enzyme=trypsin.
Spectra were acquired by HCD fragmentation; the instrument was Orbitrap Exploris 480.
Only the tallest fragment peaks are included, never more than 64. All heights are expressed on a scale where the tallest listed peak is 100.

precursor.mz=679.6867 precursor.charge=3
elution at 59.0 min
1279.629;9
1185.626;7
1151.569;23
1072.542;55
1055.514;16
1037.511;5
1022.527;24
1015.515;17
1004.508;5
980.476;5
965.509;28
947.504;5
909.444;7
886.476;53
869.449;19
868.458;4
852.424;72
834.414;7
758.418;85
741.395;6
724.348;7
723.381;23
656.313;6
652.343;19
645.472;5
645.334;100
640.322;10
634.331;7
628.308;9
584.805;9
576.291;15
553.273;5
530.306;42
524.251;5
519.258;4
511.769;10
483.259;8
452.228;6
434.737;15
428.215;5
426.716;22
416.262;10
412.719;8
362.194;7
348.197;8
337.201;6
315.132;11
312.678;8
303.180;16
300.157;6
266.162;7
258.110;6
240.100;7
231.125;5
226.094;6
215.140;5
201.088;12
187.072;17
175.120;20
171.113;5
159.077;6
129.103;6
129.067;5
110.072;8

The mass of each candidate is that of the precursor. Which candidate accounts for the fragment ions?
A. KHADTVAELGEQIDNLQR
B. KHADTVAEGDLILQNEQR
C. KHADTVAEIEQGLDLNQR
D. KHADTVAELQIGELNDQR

Answer: A

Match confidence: 0.99
Peak assignments: 645.334: y_5 | 758.418: y_6 | 852.424: b_8 | 1072.542: y_9 | 886.476: y_7 | 530.306: y_4 | 965.509: b_9 | 1022.527: b_10 | 723.381: b_7 | 1151.569: b_11 | 426.716: b_8(2+) | 175.120: y_1 | 869.449: y_7-17 | 652.343: b_6 | 1015.515: y_8 | 187.072: int(AD) | 303.180: y_2 | 1055.514: y_9-17 | 576.291: b_11(2+) | 434.737: y_7-18(2+) | 201.088: int(AE) | 315.132: int(GEQ) | 640.322: b_12(2+) | 416.262: y_3 | 511.769: b_10(2+) | 628.308: y_5-17 | 1279.629: b_12 | 584.805: y_10-17(2+) | 110.072: H immonium | 483.259: b_9(2+) | 1185.626: y_10 | 362.194: b_7(2+) | 834.414: b_8-18 | 240.100: int(EQ-18) | 266.162: b_2 | 634.331: b_6-18 | 159.077: int(AD-28) | 337.201: b_3 | 258.110: int(EQ) | 452.228: b_4 | 741.395: y_6-17 | 300.157: int(VAE) | 553.273: b_5 | 171.113: int(VA) | 428.215: int(LGEQ) | 947.504: b_9-18 | 868.458: y_7-18